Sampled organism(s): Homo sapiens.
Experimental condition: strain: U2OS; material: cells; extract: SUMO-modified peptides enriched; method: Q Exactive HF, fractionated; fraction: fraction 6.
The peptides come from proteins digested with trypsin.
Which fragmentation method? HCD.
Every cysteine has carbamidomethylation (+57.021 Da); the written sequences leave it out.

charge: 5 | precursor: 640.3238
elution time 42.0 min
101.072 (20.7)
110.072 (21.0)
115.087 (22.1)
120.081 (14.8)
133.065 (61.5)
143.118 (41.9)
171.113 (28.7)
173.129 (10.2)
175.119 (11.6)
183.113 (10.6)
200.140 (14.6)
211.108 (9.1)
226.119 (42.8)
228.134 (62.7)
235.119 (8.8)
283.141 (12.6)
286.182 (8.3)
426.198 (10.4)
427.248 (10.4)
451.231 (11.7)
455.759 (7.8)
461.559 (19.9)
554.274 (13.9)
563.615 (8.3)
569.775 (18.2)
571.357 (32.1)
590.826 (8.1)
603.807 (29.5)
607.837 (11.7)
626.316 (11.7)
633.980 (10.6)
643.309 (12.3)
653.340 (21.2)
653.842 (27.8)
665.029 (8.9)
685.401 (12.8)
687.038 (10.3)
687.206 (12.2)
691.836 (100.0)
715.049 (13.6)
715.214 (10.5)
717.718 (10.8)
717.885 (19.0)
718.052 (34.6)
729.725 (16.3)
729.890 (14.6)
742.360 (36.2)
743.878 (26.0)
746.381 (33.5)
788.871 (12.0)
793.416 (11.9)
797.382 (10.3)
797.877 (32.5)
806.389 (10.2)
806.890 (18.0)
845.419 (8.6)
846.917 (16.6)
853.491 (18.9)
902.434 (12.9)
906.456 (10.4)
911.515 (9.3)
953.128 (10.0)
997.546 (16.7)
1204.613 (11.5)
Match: LNLGMQEYRVPQGVQTPFMTHQEHSIR isolated at M+1
Match probability: 90%
PTMs: none | Formula: C139H218N42O41S2 | Intensity explained: 41% | Cleavages seen: 10 of 26 | Source protein: Lysine-specific demethylase 9 (RSBN1, Q5VWQ0) | Position in protein: 320-346 | Species: Homo sapiens | Order taken from the database: L1-N2, L3-V10, P11-G13, M19-T20, H21-I26
Fragment ions: 691.836 = y11^2+; 228.134 = b2; 742.360 = y12^2+; 797.877 = y13-NH3^2+; 743.878 = b13^2+; 110.072 = immonium H; 101.072 = immonium Q; 461.559 = y11^3+; 569.775 = y9^2+; 806.890 = y13^2+ isotope; 846.917 = y14-H2O^2+; 120.081 = immonium F; 200.140 = a2; 283.141 = int. PQG; 643.309 = y10^2+; 793.416 = b14^2+; 175.119 = y1; 1204.613 = b10; 906.456 = y7; 797.382 = y13-H2O^2+; 806.389 = y13^2+; 211.108 = b2-NH3